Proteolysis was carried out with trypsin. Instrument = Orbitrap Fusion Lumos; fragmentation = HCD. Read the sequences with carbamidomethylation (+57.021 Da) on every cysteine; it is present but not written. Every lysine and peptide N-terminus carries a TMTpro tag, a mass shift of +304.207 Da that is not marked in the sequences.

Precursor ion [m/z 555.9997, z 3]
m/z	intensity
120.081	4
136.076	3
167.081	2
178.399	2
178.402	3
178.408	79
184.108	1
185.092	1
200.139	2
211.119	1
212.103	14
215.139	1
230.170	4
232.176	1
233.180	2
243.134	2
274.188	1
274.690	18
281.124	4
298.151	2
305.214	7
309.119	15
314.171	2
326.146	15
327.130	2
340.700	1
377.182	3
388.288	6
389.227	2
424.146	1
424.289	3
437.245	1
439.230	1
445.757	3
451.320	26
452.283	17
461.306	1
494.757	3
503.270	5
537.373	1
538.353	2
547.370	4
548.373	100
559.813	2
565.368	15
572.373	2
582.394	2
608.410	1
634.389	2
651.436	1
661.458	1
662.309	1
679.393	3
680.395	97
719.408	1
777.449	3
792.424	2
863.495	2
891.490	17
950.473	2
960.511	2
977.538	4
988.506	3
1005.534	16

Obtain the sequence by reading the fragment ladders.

The precursor at m/z 555.9997, charge 3+, has a neutral mass of 1664.977 Da.

y series from the C-terminal end, starting value H2O + H+ (19.018):
y1 451.320: +432.302 = K(+304.21)
y2 548.373: +97.053 = P
y3 661.458: +113.085 = L/I
The last y ion falls 1004.53 short of MH+, which corresponds to residues left unassigned

b ladder from the N-terminus, baseline proton = 1.007:
b1 452.283: +451.276 = F with the terminal +304.21
b2 565.368: +113.085 = L/I
b3 680.395: +115.027 = D
b4 777.449: +97.054 = P
b5 891.490: +114.041 = N
b6 1005.534: +114.044 = N
From the final b ion to the full peptide (MH+, water subtracted): 642.44 = residues left unassigned

It matches FLDPNNIPK, which is 1664.975 Da by calculation. Note that the steps do not separate L from I.

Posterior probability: 0.99
Fragment matches:
  120.081 imm. F
  184.108 int. PN-CO
  212.103 int. PN
  274.690 y_2^2
  305.214 cleaved tag
  326.146 int. PNN
  327.130 int. DPN
  424.289 a_1
  439.230 int. PNNI
  451.320 y_1
  452.283 b_1
  537.373 a_2
  548.373 y_2
  565.368 b_2
  661.458 y_3
  680.395 b_3
  777.449 b_4
  863.495 a_5
  891.490 b_5
  977.538 a_6
  988.506 b_6-NH3
  1005.534 b_6